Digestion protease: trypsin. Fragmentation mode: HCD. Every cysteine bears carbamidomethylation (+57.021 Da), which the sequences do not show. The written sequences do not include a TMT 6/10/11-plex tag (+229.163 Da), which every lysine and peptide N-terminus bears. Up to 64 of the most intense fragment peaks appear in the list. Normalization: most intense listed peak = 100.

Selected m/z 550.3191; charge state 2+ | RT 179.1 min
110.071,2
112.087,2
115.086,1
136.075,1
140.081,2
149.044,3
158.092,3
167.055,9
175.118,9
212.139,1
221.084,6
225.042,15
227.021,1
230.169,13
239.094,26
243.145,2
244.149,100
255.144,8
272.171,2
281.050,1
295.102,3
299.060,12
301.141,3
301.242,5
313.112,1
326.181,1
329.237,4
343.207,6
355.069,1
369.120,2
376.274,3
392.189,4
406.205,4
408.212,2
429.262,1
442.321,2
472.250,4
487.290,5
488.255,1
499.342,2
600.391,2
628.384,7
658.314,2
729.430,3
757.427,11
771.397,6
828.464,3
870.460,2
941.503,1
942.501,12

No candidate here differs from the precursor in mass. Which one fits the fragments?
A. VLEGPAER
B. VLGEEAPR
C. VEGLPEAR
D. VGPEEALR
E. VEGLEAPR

VLGEEAPR, candidate B. How many b and y ions match? 7 for A, 12 for B, 5 for C, 3 for D and 9 for E.

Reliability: very high
Annotation: 230.169 is tag ion | 757.427 is b5 | 175.118 is y1 | 255.144 is y2-NH3 | 628.384 is b4 | 343.207 is y3 | 771.397 is y7 | 301.242 is a1 | 329.237 is b1 | 472.250 is y4 | 828.464 is b6 | 729.430 is a5 | 158.092 is y1-NH3 | 658.314 is y6 | 272.171 is y2 | 112.087 is immonium R-NH3 | 499.342 is b3 | 600.391 is a4 | 442.321 is b2 | 326.181 is y3-NH3